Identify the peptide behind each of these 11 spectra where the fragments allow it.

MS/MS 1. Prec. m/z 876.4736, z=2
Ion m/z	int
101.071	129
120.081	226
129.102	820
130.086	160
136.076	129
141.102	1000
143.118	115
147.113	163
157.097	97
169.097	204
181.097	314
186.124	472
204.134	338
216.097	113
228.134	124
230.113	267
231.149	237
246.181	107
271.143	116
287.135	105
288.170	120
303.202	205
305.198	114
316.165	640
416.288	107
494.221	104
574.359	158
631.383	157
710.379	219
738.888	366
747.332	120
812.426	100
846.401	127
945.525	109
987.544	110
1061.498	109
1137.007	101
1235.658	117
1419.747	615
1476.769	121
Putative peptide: none found
Observed mass: 1750.933 Da

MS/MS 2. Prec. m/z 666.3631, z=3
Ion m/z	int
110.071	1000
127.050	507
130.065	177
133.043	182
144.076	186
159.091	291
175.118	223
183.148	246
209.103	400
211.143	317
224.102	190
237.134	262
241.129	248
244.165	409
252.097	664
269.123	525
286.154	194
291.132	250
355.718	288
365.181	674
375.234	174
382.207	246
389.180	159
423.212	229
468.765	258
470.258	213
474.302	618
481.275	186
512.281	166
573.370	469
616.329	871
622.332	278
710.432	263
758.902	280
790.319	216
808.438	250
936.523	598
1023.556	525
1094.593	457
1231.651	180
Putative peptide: [+57.0215]-NPLVWVHASPEHVVVTR
ID confidence: about even
Alternatives: none
Observed mass: 1996.067 Da
Fragment matches: 175.118 [y1]; 375.234 [y3]; 474.302 [y4]; 573.370 [y5]; 710.432 [y6]; 355.718 [y6(2+)]; 936.523 [y8]; 468.765 [y8(2+)]; 1023.556 [y9]; 512.281 [y9(2+)]; 1094.593 [y10]; 1231.651 [y11]; 616.329 [y11(2+)]; 758.902 [y13(2+)]; 808.438 [y14(2+)]; 269.123 [b2]; 382.207 [b3]; 481.275 [b4]; 252.097 [b2-NH3]; 365.181 [b3-NH3]; 144.076 [a1]; 241.129 [a2]; 183.148 [internal-PL-CO]; 209.103 [internal-HA]; 211.143 [internal-PL]; 237.134 [internal-VH]; 286.154 [internal-VW]; 423.212 [internal-WVH]; 110.071 [immonium H]; 159.091 [immonium W]

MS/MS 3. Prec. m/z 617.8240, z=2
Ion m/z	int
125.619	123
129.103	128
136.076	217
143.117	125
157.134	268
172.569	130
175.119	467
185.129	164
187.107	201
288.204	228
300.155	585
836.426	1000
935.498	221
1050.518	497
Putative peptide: LADVYQAE[+57.0215]LR
ID confidence: more likely than not
Alternatives: none
Observed mass: 1233.633 Da
Fragment matches: 175.119 [y1]; 288.204 [y2]; 836.426 [y6]; 935.498 [y7]; 1050.518 [y8]; 185.129 [b2]; 300.155 [b3]; 157.134 [a2]; 136.076 [immonium Y]

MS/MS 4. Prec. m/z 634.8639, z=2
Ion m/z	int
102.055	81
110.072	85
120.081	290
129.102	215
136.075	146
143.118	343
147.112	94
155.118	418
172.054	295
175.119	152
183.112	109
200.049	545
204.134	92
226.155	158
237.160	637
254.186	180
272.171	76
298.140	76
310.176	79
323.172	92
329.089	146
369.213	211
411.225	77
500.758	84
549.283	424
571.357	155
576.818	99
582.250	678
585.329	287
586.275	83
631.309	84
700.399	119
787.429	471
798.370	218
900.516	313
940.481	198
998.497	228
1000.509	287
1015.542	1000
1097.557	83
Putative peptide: [+26.0157]-VKDISEVVTPR
ID confidence: about even
Alternatives: none
Observed mass: 1267.713 Da
Fragment matches: 175.119 [y1]; 272.171 [y2]; 571.357 [y5]; 700.399 [y6]; 787.429 [y7]; 900.516 [y8]; 1015.542 [y9]; 254.186 [b2]; 369.213 [b3]; 237.160 [b2-NH3]; 102.055 [immonium E]

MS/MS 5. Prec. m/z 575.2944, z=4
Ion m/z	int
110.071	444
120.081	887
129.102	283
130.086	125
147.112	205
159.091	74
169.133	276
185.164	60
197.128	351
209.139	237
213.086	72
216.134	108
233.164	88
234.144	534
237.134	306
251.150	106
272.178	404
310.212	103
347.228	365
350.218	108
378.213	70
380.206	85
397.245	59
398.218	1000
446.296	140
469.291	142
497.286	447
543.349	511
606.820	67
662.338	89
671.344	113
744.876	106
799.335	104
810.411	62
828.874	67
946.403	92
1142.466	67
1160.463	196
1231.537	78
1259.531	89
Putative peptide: FLHVPDTFEGH[+57.0215]FDGVPVISK
ID confidence: about even
Alternatives: FLHVPDTFEGHFD[+57.0215]GVPVISK (less likely)
Observed mass: 2297.148 Da
Fragment matches (top candidate): 147.112 [y1]; 234.144 [y2]; 347.228 [y3]; 446.296 [y4]; 543.349 [y5]; 272.178 [y5(2+)]; 606.820 [y11(2+)]; 671.344 [y12(2+)]; 744.876 [y13(2+)]; 398.218 [b3]; 497.286 [b4]; 810.411 [b7]; 828.874 [b14(2+)]; 129.102 [y1-H2O]; 130.086 [y1-NH3]; 216.134 [y2-H2O]; 662.338 [y12-H2O(2+)]; 380.206 [b3-H2O]; 233.164 [a2]; 469.291 [a4]; 169.133 [internal-VP-CO]; 197.128 [internal-VP]; 209.139 [internal-HV-CO]; 213.086 [internal-PD]; 237.134 [internal-HV]; 251.150 [internal-LH]; 310.212 [internal-PVI]; 350.218 [internal-LHV]; 397.245 [internal-PVIS]; 110.071 [immonium H]; 120.081 [immonium F]

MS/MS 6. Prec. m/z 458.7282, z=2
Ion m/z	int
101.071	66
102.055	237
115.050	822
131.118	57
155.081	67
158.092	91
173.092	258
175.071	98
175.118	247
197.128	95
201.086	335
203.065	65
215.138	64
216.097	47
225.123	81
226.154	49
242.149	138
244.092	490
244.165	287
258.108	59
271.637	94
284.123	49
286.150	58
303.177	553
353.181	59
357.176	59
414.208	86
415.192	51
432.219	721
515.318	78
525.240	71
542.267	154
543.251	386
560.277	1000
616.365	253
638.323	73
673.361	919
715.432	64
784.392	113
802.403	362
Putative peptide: [+43.0058]-AELQEGAR
ID confidence: highly likely
Alternatives: none
Theoretical neutral mass: 915.4410 Da
Share of listed intensity explained: 76%
Observed mass: 915.442 Da
Order not fixed by the main ion series: G6-A7
Fragment matches: 175.118 [y1]; 303.177 [y3]; 432.219 [y4]; 560.277 [y5]; 673.361 [y6]; 802.403 [y7]; 115.050 [b1]; 244.092 [b2]; 357.176 [b3]; 158.092 [y1-NH3]; 286.150 [y3-NH3]; 414.208 [y4-H2O]; 415.192 [y4-NH3]; 542.267 [y5-H2O]; 543.251 [y5-NH3]; 271.637 [y5-H2O(2+)]; 784.392 [y7-H2O]; 216.097 [a2]; 242.149 [internal-LQ]; 258.108 [internal-QE]; 101.071 [immonium Q]; 102.055 [immonium E]

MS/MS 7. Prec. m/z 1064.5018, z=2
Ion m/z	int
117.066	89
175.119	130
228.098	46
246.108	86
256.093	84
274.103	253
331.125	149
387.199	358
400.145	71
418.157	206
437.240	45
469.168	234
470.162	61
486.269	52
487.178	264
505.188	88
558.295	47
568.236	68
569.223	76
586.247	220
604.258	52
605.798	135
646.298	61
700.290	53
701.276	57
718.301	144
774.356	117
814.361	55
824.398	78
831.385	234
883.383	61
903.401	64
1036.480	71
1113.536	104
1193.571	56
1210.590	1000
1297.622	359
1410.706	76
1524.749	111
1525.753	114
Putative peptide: [+57.0215]-SEGSSVNLSPPLEQC[+57.0215]VPDR
ID confidence: about even
Alternatives: SE[+57.0215]GSSVNLSPPLEQC[+57.0215]VPDR (less likely)
Observed mass: 2126.989 Da
Fragment matches (top candidate): 175.119 [y1]; 387.199 [y3]; 486.269 [y4]; 646.298 [y5]; 774.356 [y6]; 903.401 [y7]; 1113.536 [y9]; 1210.590 [y10]; 605.798 [y10(2+)]; 1297.622 [y11]; 1410.706 [y12]; 1524.749 [y13]; 274.103 [b2]; 331.125 [b3]; 418.157 [b4]; 505.188 [b5]; 604.258 [b6]; 718.301 [b7]; 831.385 [b8]; 1193.571 [y10-NH3]; 256.093 [b2-H2O]; 400.145 [b4-H2O]; 487.178 [b5-H2O]; 586.247 [b6-H2O]; 700.290 [b7-H2O]; 701.276 [b7-NH3]; 814.361 [b8-NH3]; 117.066 [a1]; 246.108 [a2]; 437.240 [internal-PPLE]; 1525.753 [y13+i]

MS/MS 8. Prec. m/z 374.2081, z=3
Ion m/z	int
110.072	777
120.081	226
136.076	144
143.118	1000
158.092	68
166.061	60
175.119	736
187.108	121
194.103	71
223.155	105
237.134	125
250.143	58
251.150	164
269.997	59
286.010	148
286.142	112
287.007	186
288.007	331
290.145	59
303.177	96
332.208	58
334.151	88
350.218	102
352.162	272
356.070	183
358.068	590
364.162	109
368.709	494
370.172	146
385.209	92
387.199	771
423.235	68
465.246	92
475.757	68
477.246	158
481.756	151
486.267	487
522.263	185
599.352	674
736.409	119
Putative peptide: [+57.0215]-IDVHLVPDR
ID confidence: highly likely
Alternatives: none
Theoretical neutral mass: 1119.6037 Da
Share of listed intensity explained: 70%
Observed mass: 1119.602 Da
Order not fixed by the main ion series: none
Fragment matches: 175.119 [y1]; 290.145 [y2]; 387.199 [y3]; 194.103 [y3(2+)]; 486.267 [y4]; 599.352 [y5]; 736.409 [y6]; 368.709 [y6(2+)]; 475.757 [y8(2+)]; 286.142 [b2]; 385.209 [b3]; 522.263 [b4]; 158.092 [y1-NH3]; 370.172 [y3-NH3]; 143.118 [a1]; 223.155 [internal-HL-CO]; 237.134 [internal-VH]; 251.150 [internal-HL]; 350.218 [internal-VHL]; 352.162 [internal-DVH]; 465.246 [internal-DVHL]; 110.072 [immonium H]

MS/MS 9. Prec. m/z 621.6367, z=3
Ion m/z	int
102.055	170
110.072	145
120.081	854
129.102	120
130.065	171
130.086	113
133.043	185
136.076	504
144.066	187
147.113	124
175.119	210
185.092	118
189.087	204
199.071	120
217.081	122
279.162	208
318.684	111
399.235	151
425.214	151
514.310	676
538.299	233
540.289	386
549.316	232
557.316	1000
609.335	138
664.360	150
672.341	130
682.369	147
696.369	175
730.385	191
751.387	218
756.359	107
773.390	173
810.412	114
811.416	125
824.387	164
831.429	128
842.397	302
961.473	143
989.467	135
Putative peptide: ELRPWC[+57.0215]FTTDPNK[+43.0058]R
ID confidence: highly likely
Alternatives: none
Theoretical neutral mass: 1861.8894 Da
Share of listed intensity explained: 56%
Observed mass: 1861.888 Da
Order not fixed by the main ion series: E1-R3, P4-W5, P11-K13
Fragment matches: 175.119 [y1]; 557.316 [y4]; 279.162 [y4(2+)]; 672.341 [y5]; 773.390 [y6]; 399.235 [b3]; 682.369 [b5]; 842.397 [b6]; 989.467 [b7]; 540.289 [y4-NH3]; 756.359 [y6-NH3]; 664.360 [b5-H2O]; 824.387 [b6-H2O]; 102.055 [a1]; 961.473 [a7]; 189.087 [internal-TD-CO]; 199.071 [internal-TD-H2O]; 217.081 [internal-TD]; 120.081 [immonium F]; 133.043 [immonium C(cam)]

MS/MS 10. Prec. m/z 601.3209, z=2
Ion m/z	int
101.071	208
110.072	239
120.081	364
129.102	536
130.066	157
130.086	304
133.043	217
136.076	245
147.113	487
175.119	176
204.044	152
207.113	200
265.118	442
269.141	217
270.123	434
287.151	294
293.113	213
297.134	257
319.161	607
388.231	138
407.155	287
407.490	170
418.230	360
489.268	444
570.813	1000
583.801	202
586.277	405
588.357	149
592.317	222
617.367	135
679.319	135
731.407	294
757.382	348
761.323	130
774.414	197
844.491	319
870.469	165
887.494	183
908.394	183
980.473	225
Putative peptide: QWINK[+43.0058]AVGDK
ID confidence: more likely than not
Alternatives: none
Observed mass: 1200.627 Da
Fragment matches: 147.113 [y1]; 319.161 [y3]; 418.230 [y4]; 489.268 [y5]; 774.414 [y7]; 887.494 [y8]; 129.102 [y1-H2O]; 130.086 [y1-NH3]; 757.382 [y7-NH3]; 870.469 [y8-NH3]; 297.134 [b2-H2O]; 101.071 [a1]; 287.151 [a2]; 592.317 [prec-H2O(2+)]

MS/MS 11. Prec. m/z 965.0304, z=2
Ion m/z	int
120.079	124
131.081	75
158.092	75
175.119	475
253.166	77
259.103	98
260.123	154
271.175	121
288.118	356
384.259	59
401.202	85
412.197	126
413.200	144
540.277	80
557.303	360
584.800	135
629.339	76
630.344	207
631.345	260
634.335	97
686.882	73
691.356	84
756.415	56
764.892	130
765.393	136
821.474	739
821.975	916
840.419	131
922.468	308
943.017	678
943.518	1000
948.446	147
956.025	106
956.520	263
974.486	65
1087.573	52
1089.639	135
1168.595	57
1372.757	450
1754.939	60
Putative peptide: TE[+57.0215]LRPGETLNVNFLLR
ID confidence: about even
Alternatives: [+57.0215]-TELRPGETLNVNFLLR (less likely)
Observed mass: 1928.046 Da
Fragment matches (top candidate): 175.119 [y1]; 1089.639 [y9]; 1372.757 [y12]; 686.882 [y12(2+)]; 821.474 [y14(2+)]; 288.118 [b2]; 401.202 [b3]; 557.303 [b4]; 840.419 [b7]; 1168.595 [b10]; 584.800 [b10(2+)]; 634.335 [b11(2+)]; 691.356 [b12(2+)]; 764.892 [b13(2+)]; 1754.939 [b15]; 158.092 [y1-NH3]; 271.175 [y2-NH3]; 384.259 [y3-NH3]; 756.415 [y13-NH3(2+)]; 540.277 [b4-NH3]; 260.123 [a2]; 956.025 [prec-H2O(2+)]; 956.520 [prec-NH3(2+)]; 120.079 [immonium F]; 765.393 [b13(2+)+i]; 821.975 [y14(2+)+i]

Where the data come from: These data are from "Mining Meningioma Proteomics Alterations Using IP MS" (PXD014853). The sample was obtained from Homo sapiens. Digestion enzyme: trypsin. Instrument and fragmentation method: Q Exactive, HCD.